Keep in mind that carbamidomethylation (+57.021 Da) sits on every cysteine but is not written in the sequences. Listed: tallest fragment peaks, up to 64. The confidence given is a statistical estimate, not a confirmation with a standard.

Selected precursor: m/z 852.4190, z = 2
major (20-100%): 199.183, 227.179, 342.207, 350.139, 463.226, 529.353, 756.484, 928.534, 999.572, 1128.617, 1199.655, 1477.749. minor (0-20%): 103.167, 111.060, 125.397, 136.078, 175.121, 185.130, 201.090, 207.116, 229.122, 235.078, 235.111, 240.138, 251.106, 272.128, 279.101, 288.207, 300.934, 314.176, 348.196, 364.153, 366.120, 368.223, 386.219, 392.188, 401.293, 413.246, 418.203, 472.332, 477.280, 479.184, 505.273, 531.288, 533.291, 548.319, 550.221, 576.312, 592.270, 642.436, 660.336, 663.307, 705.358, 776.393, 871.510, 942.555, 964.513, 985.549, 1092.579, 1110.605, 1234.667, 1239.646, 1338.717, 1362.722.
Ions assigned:
175.121,y1 +R
386.219,y3 +PN
533.291,y4 +F
964.513,y8
1092.579,y9 +Q
1239.646,y10 +F
1338.717,y11 +V
235.078,b2 +M[Oxidation]S
366.120,b3 +M
What it could be:
- M[Oxidation]SMVFQNFGLFPNR, probability 80%
- MSM[Oxidation]VFQNFGLFPNR, probability 10%
Looks chimeric with: LLDYAEAGDNIGALLR/2 at m/z 852.46, with b2 227.179, y2 288.207, b3 342.207, y3 401.293, y4 472.332, b4 505.273, y5 529.353, b5 576.312, y6 642.436, b6 705.358, y7 756.484, b7 776.393, y8 871.510, y9 928.534, y10 999.572, y11 1128.617, y12 1199.655, y13 1362.722, y14 1477.749

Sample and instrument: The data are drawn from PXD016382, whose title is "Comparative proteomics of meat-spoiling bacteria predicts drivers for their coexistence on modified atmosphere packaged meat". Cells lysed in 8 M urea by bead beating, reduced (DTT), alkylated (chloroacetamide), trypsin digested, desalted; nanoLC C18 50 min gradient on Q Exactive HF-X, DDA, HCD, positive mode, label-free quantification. Experimental condition: material: bacterial cells; medium: meat simulation medium; time: exponential growth phase. The sample was digested using trypsin. Instrument = Q Exactive HF-X; fragmentation = HCD.